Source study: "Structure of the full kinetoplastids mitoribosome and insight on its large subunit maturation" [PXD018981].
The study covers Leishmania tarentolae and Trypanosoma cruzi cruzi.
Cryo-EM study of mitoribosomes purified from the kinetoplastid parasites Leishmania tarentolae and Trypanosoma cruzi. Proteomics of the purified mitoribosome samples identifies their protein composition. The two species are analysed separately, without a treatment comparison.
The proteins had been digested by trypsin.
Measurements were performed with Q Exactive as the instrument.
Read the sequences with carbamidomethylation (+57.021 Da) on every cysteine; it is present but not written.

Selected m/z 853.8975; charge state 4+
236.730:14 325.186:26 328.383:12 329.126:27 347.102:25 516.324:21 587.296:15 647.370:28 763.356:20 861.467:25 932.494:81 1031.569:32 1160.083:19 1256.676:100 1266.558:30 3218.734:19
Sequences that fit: {"VSCADCPTPYSKDIEM(+15.99)ASQPQVADVMAAAKR": "60%"}
Observed mass: 3411.561 Da
Fragment annotation: y5 = 516.324 | y6 = 647.370 | y8 = 861.467 | y9 = 932.494 | y10 = 1031.569 | y12 = 1256.676 | b3-18 = 329.126 | int. PQV = 325.186 | int. CAD = 347.102